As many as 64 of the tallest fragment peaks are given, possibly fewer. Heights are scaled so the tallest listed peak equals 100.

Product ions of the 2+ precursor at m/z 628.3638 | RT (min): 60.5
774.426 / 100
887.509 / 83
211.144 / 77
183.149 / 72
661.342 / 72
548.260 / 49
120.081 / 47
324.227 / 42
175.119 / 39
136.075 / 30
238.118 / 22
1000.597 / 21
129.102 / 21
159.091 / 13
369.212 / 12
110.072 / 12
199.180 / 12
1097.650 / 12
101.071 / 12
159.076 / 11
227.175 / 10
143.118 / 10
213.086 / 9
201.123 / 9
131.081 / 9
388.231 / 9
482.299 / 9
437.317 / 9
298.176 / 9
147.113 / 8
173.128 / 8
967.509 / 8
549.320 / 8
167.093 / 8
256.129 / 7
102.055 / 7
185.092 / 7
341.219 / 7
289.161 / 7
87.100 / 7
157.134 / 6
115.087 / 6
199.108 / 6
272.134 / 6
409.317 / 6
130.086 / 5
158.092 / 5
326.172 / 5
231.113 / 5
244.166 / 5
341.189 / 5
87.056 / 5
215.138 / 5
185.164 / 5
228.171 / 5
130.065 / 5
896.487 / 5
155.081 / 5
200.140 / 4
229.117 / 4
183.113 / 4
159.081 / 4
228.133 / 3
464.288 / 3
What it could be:
* ASPLLLLC[Carbamidomethyl]VNR [0.99]
Chemical formula: C55H98N16O15S; Calculated mass: 1254.7118 Da; Taxon: Phaeodactylum tricornutum; Precursor neutral mass: 1254.713 Da; Stretches of unproven order: A1-S2
Annotation: 175.119: y1, 289.161: y2, 388.231: y3, 548.260: y4, 661.342: y5, 774.426: y6, 887.509: y7, 1000.597: y8, 1097.650: y9, 159.076: b2, 256.129: b3, 369.212: b4, 482.299: b5, 158.092: y1-NH3, 272.134: y2-NH3, 238.118: b3-H2O, 464.288: b5-H2O, 131.081: a2, 228.133: a3, 341.219: a4, 183.149: internal PL-CO, 185.092: internal SP, 199.180: internal LL-CO, 211.144: internal PL, 227.175: internal LL, 298.176: internal SPL, 324.227: internal PLL, 87.056: Imm-N

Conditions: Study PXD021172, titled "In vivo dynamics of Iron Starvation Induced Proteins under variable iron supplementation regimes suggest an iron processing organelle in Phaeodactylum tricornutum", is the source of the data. This sample is of Phaeodactylum tricornutum origin. The sample: material: cells. Proteins were proteolysed with trypsin. The spectra were recorded on Q Exactive Plus.